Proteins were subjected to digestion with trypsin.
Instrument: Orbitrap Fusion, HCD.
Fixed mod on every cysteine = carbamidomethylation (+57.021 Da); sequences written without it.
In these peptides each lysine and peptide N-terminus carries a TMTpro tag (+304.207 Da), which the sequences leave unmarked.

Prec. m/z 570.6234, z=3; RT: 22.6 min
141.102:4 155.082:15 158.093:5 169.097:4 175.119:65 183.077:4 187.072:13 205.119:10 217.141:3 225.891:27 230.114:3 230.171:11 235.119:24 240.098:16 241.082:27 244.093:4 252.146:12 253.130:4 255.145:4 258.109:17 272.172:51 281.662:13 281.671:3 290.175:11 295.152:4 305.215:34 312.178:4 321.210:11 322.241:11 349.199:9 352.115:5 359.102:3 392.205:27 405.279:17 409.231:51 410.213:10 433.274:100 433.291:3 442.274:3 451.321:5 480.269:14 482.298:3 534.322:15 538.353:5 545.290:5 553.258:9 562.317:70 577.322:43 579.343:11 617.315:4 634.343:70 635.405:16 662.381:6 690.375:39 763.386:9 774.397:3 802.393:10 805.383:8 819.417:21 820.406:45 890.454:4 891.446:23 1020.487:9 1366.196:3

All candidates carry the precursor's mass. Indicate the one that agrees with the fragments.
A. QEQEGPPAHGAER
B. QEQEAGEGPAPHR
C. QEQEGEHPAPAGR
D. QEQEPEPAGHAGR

B.

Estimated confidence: firm
Labelled peaks:
- int. PA-CO, 141.102
- int. GP, 155.082
- y1-NH3, 158.093
- int. PA, 169.097
- y1, 175.119
- int. GE, 187.072
- y3++, 205.119
- int. EQ-CO, 230.114
- int. PH, 235.119
- int. EQ-H2O, 240.098
- int. GEG, 244.093
- int. EQ, 258.109
- y2-NH3, 295.152
- whole tag, 305.215
- y2, 312.178
- y3-NH3, 392.205
- a1, 405.279
- y3, 409.231
- b1, 433.274
- y4, 480.269
- a2, 534.322
- b2-NH3, 545.290
- b2, 562.317
- y5, 577.322
- y6-NH3, 617.315
- y6, 634.343
- a3, 662.381
- b3, 690.375
- y7, 763.386
- b4-NH3, 802.393
- b4, 819.417
- y8, 820.406
- b5, 890.454
- y9, 891.446
- y10, 1020.487